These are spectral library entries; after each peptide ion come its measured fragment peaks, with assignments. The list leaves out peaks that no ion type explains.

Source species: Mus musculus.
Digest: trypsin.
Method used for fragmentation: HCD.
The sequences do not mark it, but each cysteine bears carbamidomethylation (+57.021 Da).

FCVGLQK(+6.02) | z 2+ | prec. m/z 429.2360
101.071  7 (Q immonium)
120.081  100 (F immonium)
135.122  28 (y1-18)
136.106  9 (y1-17)
153.133  12 (y1)
263.181  6 (y2-18)
264.165  12 (y2-17)
270.181  3 (VGL internal)
280.111  4 (a2)
281.191  8 (y2)
308.106  13 (b2)
317.127  5 (CVG internal)
394.277  3 (y3)
434.270  4 (y4-17)
451.297  22 (y4)
550.365  25 (y5)
710.395  16 (y6)
Confidence: high

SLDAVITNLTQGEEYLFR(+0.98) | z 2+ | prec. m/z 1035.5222
120.081  53 (F immonium)
136.076  36 (Y immonium)
159.076  46 (y1-17)
171.113  7 (AV internal)
173.128  14 (a2)
176.103  34 (y1)
187.071  13 (DA internal)
200.139  14 (NL-28 internal)
201.123  23 (b2)
215.139  7 (IT internal)
216.098  6 (TN internal)
228.134  24 (NL internal)
229.118  5 (LD internal)
233.164  9 (LF-28 internal)
261.159  9 (LF internal)
277.154  6 (YL internal)
286.139  12 (DAV internal)
293.112  6 (EY internal)
300.154  8 (LDA internal)
306.144  100 (y2-17)
316.113  3 (GEE internal)
316.150  43 (b3)
323.171  59 (y2)
329.181  10 (ITN internal)
359.191  6 (a4)
369.176  21 (b4-18)
387.187  57 (b4)
399.222  10 (LDAV internal)
419.228  9 (y3-17)
436.254  10 (y3)
442.267  3 (ITNL internal)
444.172  6 (QGEE internal)
458.260  17 (a5)
468.244  33 (b5-18)
479.175  6 (GEEY internal)
486.254  35 (b5)
581.330  8 (b6-18)
599.342  11 (b6)
797.403  3 (b8-17)
927.510  10 (b9)
Confidence: fairly high

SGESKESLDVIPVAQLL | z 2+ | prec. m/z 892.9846
101.071  7 (Q immonium)
132.102  12 (y1)
169.133  44 (PV-28 internal)
173.128  5 (SL-28 internal)
197.128  56 (PV internal)
200.103  46 (AQ internal)
201.123  5 (SL internal)
214.155  9 (QL-28 internal)
216.133  4 (SK internal)
242.150  8 (QL internal)
245.185  20 (y2)
268.165  56 (PVA internal)
274.103  6 (b3)
313.186  24 (AQL internal)
355.234  13 (y3-18)
373.244  10 (y3)
396.223  100 (PVAQ internal)
427.255  6 (y4-17)
444.282  5 (y4)
467.211  5 (b9^2)
489.231  10 (b5)
509.307  54 (PVAQL internal)
516.745  8 (b10^2)
573.287  7 (b11^2)
600.261  5 (b6-18)
618.271  24 (b6)
621.813  7 (b12^2)
623.377  7 (y6-17)
640.402  67 (y6)
705.303  8 (b7)
753.484  11 (y7)
800.378  8 (b8-18)
818.386  14 (b8)
915.407  5 (b9-18)
933.410  20 (b9)
1004.481  3 (a10)
1014.471  13 (b10-18)
1032.481  42 (b10)
1117.569  9 (a11)
1127.555  21 (b11-18)
1145.566  93 (b11)
1341.687  6 (b13)
Confidence: high

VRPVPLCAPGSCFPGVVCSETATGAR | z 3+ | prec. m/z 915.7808
120.081  73 (b2-17^2)
133.043  21 (C(cam) immonium)
155.081  47 (PG internal)
175.119  20 (y1)
183.149  11 (PL-28 internal)
211.144  11 (PL internal)
239.150  21 (b2-17)
242.113  10 (PGS internal)
254.149  37 (PGV internal)
256.177  19 (b2)
353.215  11 (PGVV internal)
371.174  14 (PLC internal)
401.215  14 (FPGV internal)
404.225  12 (y4)
452.298  44 (b4)
475.262  13 (y5)
576.309  26 (y6)
652.816  73 (y13^2)
662.434  15 (b6)
705.351  12 (y7)
726.350  12 (y14^2)
792.383  41 (y8)
798.397  10 (b15^2)
822.464  14 (b7)
865.507  28 (a8)
893.501  74 (b8)
926.915  12 (y18^2)
952.413  85 (y9)
1051.483  86 (y10)
1150.555  11 (y11)
1207.570  21 (y12)
1294.636  17 (b12)
1304.626  100 (y13)
1413.709  22 (a13)
1441.707  38 (b13)
Confidence: high

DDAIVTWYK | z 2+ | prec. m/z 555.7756
129.102  21 (y1-18)
130.086  7 (y1-17)
136.076  35 (Y immonium)
147.113  17 (y1)
157.133  20 (AI-28 internal)
159.091  32 (W immonium)
173.128  7 (VT-28 internal)
183.113  10 (VT-18 internal)
185.128  9 (AI internal)
201.123  18 (VT internal)
203.066  36 (a2)
231.061  100 (b2)
260.139  7 (TW-28 internal)
274.103  16 (a3)
288.134  15 (TW internal)
292.165  7 (y2-18)
302.098  77 (b3)
310.176  45 (y2)
415.182  6 (b4)
496.255  22 (y3)
597.302  34 (y4)
696.371  58 (y5)
809.455  19 (y6)
880.493  8 (y7)
Confidence: high